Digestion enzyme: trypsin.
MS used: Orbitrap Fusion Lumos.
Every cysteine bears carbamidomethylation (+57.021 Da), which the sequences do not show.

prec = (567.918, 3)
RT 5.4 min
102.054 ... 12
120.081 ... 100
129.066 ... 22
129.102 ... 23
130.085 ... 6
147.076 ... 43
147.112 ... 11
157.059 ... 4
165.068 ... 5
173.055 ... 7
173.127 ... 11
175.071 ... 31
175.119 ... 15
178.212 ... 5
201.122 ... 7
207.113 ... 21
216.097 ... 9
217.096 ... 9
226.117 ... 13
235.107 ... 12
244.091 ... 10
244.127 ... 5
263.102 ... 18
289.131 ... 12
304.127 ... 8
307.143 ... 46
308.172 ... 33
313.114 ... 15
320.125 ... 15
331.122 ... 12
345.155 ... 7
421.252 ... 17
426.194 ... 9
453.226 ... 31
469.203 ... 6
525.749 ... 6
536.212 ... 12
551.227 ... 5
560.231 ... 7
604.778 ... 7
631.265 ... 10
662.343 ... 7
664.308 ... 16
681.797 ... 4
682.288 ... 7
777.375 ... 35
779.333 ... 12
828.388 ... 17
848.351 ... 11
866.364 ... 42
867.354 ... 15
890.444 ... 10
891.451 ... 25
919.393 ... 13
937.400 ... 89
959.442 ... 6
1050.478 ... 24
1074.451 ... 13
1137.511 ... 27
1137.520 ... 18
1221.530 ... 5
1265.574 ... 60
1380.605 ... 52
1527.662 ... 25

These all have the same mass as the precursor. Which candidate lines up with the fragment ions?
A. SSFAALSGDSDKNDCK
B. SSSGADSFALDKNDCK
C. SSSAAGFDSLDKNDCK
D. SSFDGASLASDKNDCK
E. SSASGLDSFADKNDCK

Answer: D (SSFDGASLASDKNDCK). Matching b and y ions: 9 for A, 7 for B, 7 for C, 16 for D and 7 for E.

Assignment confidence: 0.99
Annotation:
ion	m/z
y1	147.112
y2	307.143
y4	536.212
y5	664.308
y6	779.333
y7	866.364
y8	937.400
y8++	469.203
y9	1050.478
y9++	525.749
y10	1137.520
y11++	604.778
y12	1265.574
y13	1380.605
y14	1527.662
b2	175.071
y1-H2O	129.102
y1-NH3	130.085
y2-H2O	289.131
y7-H2O	848.351
y8-H2O	919.393
y13-H2O++	681.797
y13-NH3++	682.288
b2-H2O	157.059
b3-H2O	304.127
a2	147.076
internal GA	129.066
internal DG	173.055
internal SL-CO	173.127
internal SL	201.122
internal SF-CO	207.113
internal GAS	216.097
internal SF-H2O	217.096
internal SF	235.107
internal DGA	244.091
internal DK	244.127
internal FD	263.102
internal FDG	320.125
internal DGAS	331.122
imm F	120.081